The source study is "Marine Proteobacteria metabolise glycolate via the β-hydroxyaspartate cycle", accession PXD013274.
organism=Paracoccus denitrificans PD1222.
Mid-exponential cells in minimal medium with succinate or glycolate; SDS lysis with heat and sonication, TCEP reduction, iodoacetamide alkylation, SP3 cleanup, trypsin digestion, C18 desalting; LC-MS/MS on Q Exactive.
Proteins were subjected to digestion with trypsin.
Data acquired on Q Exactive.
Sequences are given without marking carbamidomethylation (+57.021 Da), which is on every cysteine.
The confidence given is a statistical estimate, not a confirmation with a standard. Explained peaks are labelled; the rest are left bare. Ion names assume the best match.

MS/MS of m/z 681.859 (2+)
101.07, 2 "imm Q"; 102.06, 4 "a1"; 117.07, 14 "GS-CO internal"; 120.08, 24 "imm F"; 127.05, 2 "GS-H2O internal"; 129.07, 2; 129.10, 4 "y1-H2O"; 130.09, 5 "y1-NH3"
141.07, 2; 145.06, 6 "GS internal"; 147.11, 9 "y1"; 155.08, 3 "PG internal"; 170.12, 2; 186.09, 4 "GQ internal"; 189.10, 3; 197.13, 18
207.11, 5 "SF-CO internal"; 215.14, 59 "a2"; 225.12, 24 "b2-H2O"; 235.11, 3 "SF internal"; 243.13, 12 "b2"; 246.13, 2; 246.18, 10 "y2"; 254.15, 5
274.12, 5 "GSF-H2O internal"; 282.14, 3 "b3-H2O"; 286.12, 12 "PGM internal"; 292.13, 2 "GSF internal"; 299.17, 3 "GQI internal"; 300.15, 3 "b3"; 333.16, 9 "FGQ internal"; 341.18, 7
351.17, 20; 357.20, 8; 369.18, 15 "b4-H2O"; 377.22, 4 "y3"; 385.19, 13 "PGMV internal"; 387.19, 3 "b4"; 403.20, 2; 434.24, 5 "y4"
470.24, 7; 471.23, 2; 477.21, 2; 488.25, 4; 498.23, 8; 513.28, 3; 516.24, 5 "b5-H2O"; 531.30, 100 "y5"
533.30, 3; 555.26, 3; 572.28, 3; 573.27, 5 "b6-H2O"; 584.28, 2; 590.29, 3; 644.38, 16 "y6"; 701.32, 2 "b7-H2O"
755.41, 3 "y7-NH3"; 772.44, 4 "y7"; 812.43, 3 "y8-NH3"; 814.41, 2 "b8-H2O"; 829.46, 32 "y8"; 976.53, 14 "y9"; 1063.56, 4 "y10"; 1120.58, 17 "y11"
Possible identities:
1. ELGSFGQIPGMVK - confident, 99%
Modified residues: none; Molecular formula: C61H99N15O18S; Backbone bonds with an ion: 11 of 12; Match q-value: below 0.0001; Protein match: Small ribosomal subunit protein uS14 (rpsN, A1B040); Residues: 86-98; Taxon: Paracoccus denitrificans; Measured neutral mass: 1361.703 Da